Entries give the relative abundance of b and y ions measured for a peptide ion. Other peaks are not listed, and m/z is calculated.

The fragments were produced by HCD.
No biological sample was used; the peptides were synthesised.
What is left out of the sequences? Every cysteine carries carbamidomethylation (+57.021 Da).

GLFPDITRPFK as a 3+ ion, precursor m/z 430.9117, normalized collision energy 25
487.277 = 1.000 [y8²⁺]
560.811 = 0.600 [y9²⁺]
876.494 = 0.130 [y7]
171.113 = 0.110 [b2]
648.383 = 0.070 [y5]
761.467 = 0.070 [y6]
438.751 = 0.050 [y7²⁺]
147.113 = 0.030 [y1]
318.181 = 0.020 [b3]
381.237 = 0.020 [y6²⁺]
391.234 = 0.020 [y3]
547.335 = 0.020 [y4]
973.547 = 0.020 [y8]

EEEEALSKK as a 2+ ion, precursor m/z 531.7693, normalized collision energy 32
147.113 = 1.000 [y1]
546.361 = 0.560 [y5]
362.240 = 0.550 [y3]
804.446 = 0.470 [y7]
259.092 = 0.450 [b2]
675.404 = 0.360 [y6]
475.324 = 0.340 [y4]
275.208 = 0.210 [y2]
402.727 = 0.100 [y7²⁺]
467.248 = 0.060 [y8²⁺]

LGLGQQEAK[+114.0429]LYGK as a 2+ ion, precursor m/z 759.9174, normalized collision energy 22
703.375 = 1.000 [y12²⁺]
674.865 = 0.960 [y11²⁺]
204.134 = 0.870 [y2]
618.323 = 0.690 [y10²⁺]
1315.700 = 0.650 [b11]
367.198 = 0.640 [y3]
1050.558 = 0.600 [y8]
1152.637 = 0.570 [b10]
922.499 = 0.520 [y7]
1039.553 = 0.520 [b9]
793.457 = 0.490 [y6]
480.282 = 0.440 [y4]
1235.638 = 0.350 [y10]
469.277 = 0.260 [b5]
797.415 = 0.210 [b8]
726.378 = 0.180 [b7]
1178.616 = 0.180 [y9]
147.113 = 0.170 [y1]
722.420 = 0.170 [y5]
597.336 = 0.150 [b6]

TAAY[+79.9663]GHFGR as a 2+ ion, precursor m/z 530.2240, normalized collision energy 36
887.356 = 1.000 [y7]
573.289 = 0.850 [y5]
173.092 = 0.820 [b2]
444.182 = 0.790 [y7²⁺]
379.209 = 0.580 [y3]
816.319 = 0.570 [y6]
232.140 = 0.430 [y2]
408.663 = 0.400 [y6²⁺]
479.700 = 0.360 [y8²⁺]
516.268 = 0.300 [y4]
244.129 = 0.180 [b3]
175.119 = 0.150 [y1]
958.393 = 0.130 [y8]
287.148 = 0.120 [y5²⁺]
258.638 = 0.110 [y4²⁺]
681.239 = 0.030 [b6]
487.159 = 0.020 [b4]
828.308 = 0.020 [b7]

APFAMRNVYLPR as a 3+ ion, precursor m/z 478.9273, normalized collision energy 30
633.842 = 1.000 [y10²⁺]
560.308 = 0.470 [y9²⁺]
682.369 = 0.180 [y11²⁺]
524.790 = 0.100 [y8²⁺]
169.097 = 0.060 [b2]
548.319 = 0.060 [y4]
175.119 = 0.030 [y1]
272.172 = 0.030 [y2]
385.256 = 0.030 [y3]
316.166 = 0.020 [b3]
761.430 = 0.020 [y6]

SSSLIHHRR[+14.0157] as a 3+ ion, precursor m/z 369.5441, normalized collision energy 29
466.780 = 1.000 [y7²⁺]
510.297 = 0.590 [y8²⁺]
366.722 = 0.280 [y5²⁺]
423.264 = 0.280 [y6²⁺]
189.135 = 0.260 [y1]
310.180 = 0.180 [y4²⁺]
175.071 = 0.140 [b2]
482.295 = 0.070 [y3]
241.651 = 0.020 [y3²⁺]

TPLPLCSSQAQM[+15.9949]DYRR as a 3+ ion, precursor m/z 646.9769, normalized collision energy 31
814.369 = 1.000 [y13²⁺]
199.108 = 0.180 [b2]
709.301 = 0.170 [y11²⁺]
870.911 = 0.170 [y14²⁺]
312.192 = 0.130 [b3]
765.843 = 0.120 [y12²⁺]
494.283 = 0.050 [y3]
629.286 = 0.050 [y10²⁺]
175.119 = 0.030 [y1]
247.645 = 0.030 [y3²⁺]
919.438 = 0.030 [y15²⁺]
585.770 = 0.010 [y9²⁺]

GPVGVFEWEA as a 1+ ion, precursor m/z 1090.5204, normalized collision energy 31
254.150 = 1.000 [b3]
410.240 = 1.000 [b5]
311.171 = 0.870 [b4]
686.351 = 0.800 [b7]
405.177 = 0.700 [y3]
557.308 = 0.580 [b6]
155.081 = 0.450 [b2]
872.430 = 0.410 [b8]
1001.473 = 0.390 [b9]